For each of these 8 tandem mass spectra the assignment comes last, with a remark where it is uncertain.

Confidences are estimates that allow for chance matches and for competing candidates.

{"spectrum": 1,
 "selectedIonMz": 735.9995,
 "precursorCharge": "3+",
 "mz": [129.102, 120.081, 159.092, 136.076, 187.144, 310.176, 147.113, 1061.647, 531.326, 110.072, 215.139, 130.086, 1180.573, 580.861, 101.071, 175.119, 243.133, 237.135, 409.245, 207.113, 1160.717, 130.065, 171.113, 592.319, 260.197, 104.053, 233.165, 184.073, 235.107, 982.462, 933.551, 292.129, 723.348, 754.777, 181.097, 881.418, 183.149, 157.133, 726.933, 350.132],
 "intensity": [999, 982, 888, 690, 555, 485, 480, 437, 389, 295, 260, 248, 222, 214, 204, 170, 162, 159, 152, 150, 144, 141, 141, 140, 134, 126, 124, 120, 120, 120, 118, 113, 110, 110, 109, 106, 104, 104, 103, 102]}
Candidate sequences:
- FSDAAGYQWPTTSAMGSGMKL (0.90)
Elemental formula: C97H144N24O31S2
Theoretical neutral mass: 2204.9871 Da
Mass error: -4.7 ppm
Protein match: Glucose-6-phosphate 1-dehydrogenase (NCU09111, Q7RV86)
Position in protein: 486-506
Fragment annotation: Q immonium 101.07; M immonium 104.05; F immonium 120.08; Y immonium 136.08; W immonium 159.09; a2 207.11; b2 235.11; y2 260.20; internal AGY 292.13; b3 350.13; y6 592.32; y7 723.35; y9 881.42; y10 982.46; y12 1180.57

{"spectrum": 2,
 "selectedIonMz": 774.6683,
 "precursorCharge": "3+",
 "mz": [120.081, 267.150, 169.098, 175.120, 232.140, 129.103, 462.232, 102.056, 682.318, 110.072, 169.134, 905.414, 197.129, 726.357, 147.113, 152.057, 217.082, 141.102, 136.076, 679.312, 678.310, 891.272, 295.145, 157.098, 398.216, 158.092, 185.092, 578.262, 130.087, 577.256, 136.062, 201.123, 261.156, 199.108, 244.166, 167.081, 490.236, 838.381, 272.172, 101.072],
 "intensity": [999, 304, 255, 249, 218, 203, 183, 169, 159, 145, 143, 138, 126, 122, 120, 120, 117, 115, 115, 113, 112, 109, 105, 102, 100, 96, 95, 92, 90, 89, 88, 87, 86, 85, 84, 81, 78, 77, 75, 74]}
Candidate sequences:
- RTS[+79.9663]S[+79.9663]NGQLVGSGIGDYATHGGK (0.20)
- RT[+79.9663]SS[+79.9663]NGQLVGSGIGDYATHGGK (0.10)
- RT[+79.9663]S[+79.9663]SNGQLVGSGIGDYATHGGK (0.10)
- RTS[+79.9663]SNGQLVGS[+79.9663]GIGDYATHGGK (0.05)
Same sequence; the site is what is uncertain.
Fragment annotation (first sequence): Q immonium 101.07; H immonium 110.07; y1-H2O 129.10; y1-NH3 130.09; Y immonium 136.08; y1 147.11; y3 261.16; y4 398.22; b7 891.27; y9 905.41

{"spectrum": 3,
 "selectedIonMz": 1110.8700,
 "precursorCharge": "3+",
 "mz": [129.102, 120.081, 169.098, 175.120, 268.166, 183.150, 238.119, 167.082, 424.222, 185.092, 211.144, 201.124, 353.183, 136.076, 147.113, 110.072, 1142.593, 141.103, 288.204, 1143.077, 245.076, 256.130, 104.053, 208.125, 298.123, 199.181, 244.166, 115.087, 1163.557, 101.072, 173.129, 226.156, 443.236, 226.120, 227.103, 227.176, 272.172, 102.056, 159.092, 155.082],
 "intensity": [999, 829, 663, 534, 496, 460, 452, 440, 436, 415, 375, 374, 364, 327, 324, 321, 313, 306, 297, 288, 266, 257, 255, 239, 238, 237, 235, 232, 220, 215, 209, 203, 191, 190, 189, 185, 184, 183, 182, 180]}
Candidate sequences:
- S[+79.9663]VSPAPSMPLPAVMPIEASPKPHSSSYGLGMK (0.40)
- SVSPAPSMPLPAVMPIEAS[+79.9663]PKPHSSSYGLGMK (0.10)
- SVS[+79.9663]PAPSMPLPAVMPIEASPKPHSSSYGLGMK (0.05)
Same sequence; the site is what is uncertain.
Fragment annotation (first sequence): E immonium 102.06; M immonium 104.05; H immonium 110.07; y1-H2O 129.10; Y immonium 136.08; y1 147.11; b2-H3PO4 169.10; b3-H3PO4 256.13; internal PAV 268.17; b4-H3PO4 353.18; b5-H3PO4 424.22; y22++ 1142.59; y11 1163.56

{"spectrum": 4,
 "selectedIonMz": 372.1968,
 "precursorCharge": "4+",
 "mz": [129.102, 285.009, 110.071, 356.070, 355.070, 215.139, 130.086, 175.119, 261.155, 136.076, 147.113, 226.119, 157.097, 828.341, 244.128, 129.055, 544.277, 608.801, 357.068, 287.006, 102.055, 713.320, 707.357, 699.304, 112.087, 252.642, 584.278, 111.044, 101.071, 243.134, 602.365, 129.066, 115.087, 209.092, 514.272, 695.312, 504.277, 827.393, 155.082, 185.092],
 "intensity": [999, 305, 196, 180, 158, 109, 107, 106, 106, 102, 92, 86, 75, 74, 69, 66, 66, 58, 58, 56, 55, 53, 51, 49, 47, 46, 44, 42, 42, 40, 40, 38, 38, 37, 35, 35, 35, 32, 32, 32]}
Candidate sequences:
- GVIETNRPDDKNK (0.99)
Elemental formula: C61H104N20O23
Theoretical neutral mass: 1484.7583 Da
Mass error: -0.2 ppm
Protein match: Proteasome regulatory particle (rpn-7, Q7RZ97)
Position in protein: 449-461
Fragment annotation: E immonium 102.06; R-NH3 immonium 112.09; a2 129.10; y1-NH3 130.09; y1 147.11; b2 157.10; internal IE-CO 215.14; internal IE 243.13; y2-NH3 244.13; y4++ 252.64; y2 261.16; y4 504.28; y9++ 544.28; y10++ 608.80

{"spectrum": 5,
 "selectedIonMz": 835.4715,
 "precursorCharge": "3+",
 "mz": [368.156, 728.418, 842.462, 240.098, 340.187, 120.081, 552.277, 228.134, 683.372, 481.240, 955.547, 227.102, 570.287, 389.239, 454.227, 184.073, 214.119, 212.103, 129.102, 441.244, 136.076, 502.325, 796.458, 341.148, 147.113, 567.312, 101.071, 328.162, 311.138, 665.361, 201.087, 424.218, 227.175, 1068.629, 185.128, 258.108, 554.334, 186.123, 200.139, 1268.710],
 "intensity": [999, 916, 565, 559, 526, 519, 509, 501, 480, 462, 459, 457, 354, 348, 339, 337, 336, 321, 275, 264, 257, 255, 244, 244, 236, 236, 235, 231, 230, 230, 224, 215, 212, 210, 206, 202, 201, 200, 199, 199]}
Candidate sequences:
- EQQLALINVNLAEILNPEIIEK (0.99)
Elemental formula: C112H190N28O36
Theoretical neutral mass: 2503.3898 Da
Mass error: +1.2 ppm
Protein match: Tyrosine--tRNA ligase (NCU07755, Q7S1S3)
Position in protein: 27-48
Fragment annotation: Q immonium 101.07; y1-H2O 129.10; y1 147.11; internal LA 185.13; internal NV-CO 186.12; internal IN-CO 200.14; internal AE 201.09; internal NP 212.10; internal NV 214.12; internal PE 227.10; internal LI 227.18; internal IN 228.13; b2-H2O 240.10; b2 258.11; internal NVN 328.16; internal PEI 340.19; internal NPE 341.15; b3-H2O 368.16; y3 389.24; internal QQLA 441.24; internal LNPE 454.23; b4-H2O 481.24; y4 502.33; b5-H2O 552.28; b5 570.29; b6-H2O 665.36; b6 683.37; y6 728.42; b7 796.46; y7 842.46; y8 955.55; y9 1068.63; y11 1268.71

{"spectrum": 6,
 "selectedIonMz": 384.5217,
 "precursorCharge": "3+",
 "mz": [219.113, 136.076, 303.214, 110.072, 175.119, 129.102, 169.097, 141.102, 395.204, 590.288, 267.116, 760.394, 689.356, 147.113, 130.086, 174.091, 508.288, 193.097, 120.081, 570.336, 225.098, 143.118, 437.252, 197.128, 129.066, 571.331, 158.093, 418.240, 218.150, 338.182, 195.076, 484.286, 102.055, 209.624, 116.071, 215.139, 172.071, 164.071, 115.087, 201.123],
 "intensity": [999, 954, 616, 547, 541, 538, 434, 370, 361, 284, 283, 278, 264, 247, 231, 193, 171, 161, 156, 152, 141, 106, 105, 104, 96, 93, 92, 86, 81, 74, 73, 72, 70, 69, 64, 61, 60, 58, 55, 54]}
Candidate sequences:
- YMPAVGDDKR (0.99)
Elemental formula: C49H78N14O16S
Theoretical neutral mass: 1150.5441 Da
Mass error: -0.7 ppm
Protein match: inositol-3-phosphate synthase (inl, Q1K6Y9)
Position in protein: 408-417
Fragment annotation: Y immonium 136.08; y1-NH3 158.09; y1 175.12; y3++ 209.62; a2 267.12; y2 303.21; y3 418.24; y5 590.29; y6 689.36; y7 760.39

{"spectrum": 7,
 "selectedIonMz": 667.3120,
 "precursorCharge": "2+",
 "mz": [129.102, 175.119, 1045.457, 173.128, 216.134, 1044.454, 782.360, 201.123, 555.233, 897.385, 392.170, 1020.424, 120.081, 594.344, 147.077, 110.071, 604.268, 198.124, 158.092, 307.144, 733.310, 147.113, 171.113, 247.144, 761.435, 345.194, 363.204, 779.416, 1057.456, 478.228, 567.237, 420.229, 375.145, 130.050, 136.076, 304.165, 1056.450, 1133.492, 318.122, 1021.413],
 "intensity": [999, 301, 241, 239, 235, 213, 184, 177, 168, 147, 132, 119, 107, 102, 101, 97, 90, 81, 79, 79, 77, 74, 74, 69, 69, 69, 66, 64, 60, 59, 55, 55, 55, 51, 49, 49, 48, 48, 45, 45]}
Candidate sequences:
- SLLGTEEGQEDR (0.90)
Elemental formula: C53H88N16O24
Theoretical neutral mass: 1332.6157 Da
Mass error: -4.7 ppm
Protein match: CCAAT-box-binding transcription factor (NCU09894, Q7S205)
Position in protein: 110-121
Fragment annotation: y1-NH3 158.09; a2 173.13; y1 175.12; b2 201.12; y5 604.27; y6 733.31; y9 1020.42

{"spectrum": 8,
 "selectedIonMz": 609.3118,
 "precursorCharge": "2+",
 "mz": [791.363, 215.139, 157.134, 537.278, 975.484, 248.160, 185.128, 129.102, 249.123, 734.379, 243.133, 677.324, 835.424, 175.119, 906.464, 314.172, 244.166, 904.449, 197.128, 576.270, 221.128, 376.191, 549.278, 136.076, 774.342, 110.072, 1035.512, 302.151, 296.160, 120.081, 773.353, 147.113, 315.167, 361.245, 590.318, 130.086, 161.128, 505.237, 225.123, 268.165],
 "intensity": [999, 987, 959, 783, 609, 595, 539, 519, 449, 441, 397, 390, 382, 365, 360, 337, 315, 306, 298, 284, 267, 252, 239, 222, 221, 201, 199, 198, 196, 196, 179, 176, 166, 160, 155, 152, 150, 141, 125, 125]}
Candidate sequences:
- EIAINTAESNR (0.99)
Elemental formula: C49H84N16O20
Theoretical neutral mass: 1216.6048 Da
Mass error: +3.5 ppm
Protein match: T-complex protein 1 subunit eta (NCU09700, Q7S2S6)
Position in protein: 142-152
Fragment annotation: internal IA-CO 157.13; y1 175.12; internal IA 185.13; a2 215.14; b2-H2O 225.12; b2 243.13; b3-H2O 296.16; b3 314.17; y3 376.19; y4 505.24; y5 576.27; y6 677.32; y7-H2O 773.35; y7-NH3 774.34; y7 791.36; y8 904.45; y9 975.48

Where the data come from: The sample comes from Neurospora crassa. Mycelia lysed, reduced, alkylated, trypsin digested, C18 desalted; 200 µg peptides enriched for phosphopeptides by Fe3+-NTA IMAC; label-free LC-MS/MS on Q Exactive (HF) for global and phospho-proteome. The protease here was trypsin.